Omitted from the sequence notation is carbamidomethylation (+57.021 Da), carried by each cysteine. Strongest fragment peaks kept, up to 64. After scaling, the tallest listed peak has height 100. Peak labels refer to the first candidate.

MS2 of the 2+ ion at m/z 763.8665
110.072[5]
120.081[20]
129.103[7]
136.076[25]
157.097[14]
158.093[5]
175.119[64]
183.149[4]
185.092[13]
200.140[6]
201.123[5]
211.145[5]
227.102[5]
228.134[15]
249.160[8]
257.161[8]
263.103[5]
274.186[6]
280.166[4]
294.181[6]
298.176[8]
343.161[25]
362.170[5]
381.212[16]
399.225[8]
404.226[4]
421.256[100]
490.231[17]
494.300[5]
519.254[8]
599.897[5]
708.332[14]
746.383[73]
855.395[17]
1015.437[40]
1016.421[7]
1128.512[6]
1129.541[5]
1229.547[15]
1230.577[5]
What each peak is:
| m/z | ion |
|---|---|
| 175.119 | y1 |
| 708.332 | y6 |
| 855.395 | y7 |
| 1015.437 | y8 |
| 1128.512 | y9 |
| 1229.547 | y10 |
| 185.092 | b2 |
| 298.176 | b3 |
| 399.225 | b4 |
| 158.093 | y1-NH3 |
| 280.166 | b3-H2O |
| 381.212 | b4-H2O |
| 494.300 | b5-H2O |
| 157.097 | a2 |
| 183.149 | internal PL-CO |
| 211.145 | internal PL |
| 227.102 | internal PE |
| 120.081 | immonium F |
| 136.076 | immonium Y |
Peptide: SPLTICFPEYSGR [almost certain, 99%]
Mods: only the fixed ones | Molecular formula: C68H103N17O21S | Monoisotopic mass: 1525.7235 Da | Error: -3.3 ppm | Matched intensity: 47% | Bonds covered: 7 of 12 | Source protein: Guanine nucleotide-binding protein G(o) subunit alpha (goa-1, P51875) | Observed mass: 1525.718 Da

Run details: The biological material was derived from Caenorhabditis elegans. The sample: material: whole animals, neuronal proteins labelled by TurboID; genotype: pan-neuronal pkc-1(A160E) gain of function; pan-neuronal TurboID; time: young adult; extract: streptavidin-enriched proteins, total peptides. Enzymatic digestion was performed using trypsin. The spectra come from Q Exactive HF, and fragmentation was by HCD.